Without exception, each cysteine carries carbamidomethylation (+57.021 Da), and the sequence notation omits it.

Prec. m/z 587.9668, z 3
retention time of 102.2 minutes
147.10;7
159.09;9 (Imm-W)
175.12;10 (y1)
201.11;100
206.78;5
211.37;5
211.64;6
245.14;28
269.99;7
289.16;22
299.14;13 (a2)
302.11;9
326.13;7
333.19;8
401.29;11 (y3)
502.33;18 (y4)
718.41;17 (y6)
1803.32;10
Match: YYWDVFGLSETLLR
Certainty: 0.90
Mods: none
Elemental formula: C85H120N18O23
Calculated mass: 1760.8774 Da
Precursor mass error: +0.7 ppm
Matched intensity: 26%
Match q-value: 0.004
Species: Madurella mycetomatis
Precursor neutral mass: 1760.879 Da
Stretches of unproven order: Y1-L8, S9-E10

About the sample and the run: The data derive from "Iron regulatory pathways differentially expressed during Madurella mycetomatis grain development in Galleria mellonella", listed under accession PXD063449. The analysed material came from Madurella mycetomatis. Mycelia grown 7 days in iron-deplete medium, ground in liquid nitrogen, SDS lysis, FASP tryptic digest; 250 ng peptides on Dionex RSLCnano with Q Exactive, 2 h 13 min gradient, Top15 DDA; Proteome Discoverer search. Recorded for this sample: strain: MM55; material: mycelia; treatment: iron limitation; time: 7 days; medium: iron-deplete yeast nitrogen base with glucose and glutamine, pH 6.5; extract: SDS lysate, FASP tryptic digest. The protease used was trypsin. MS instrument: Q Exactive | fragmentation: HCD.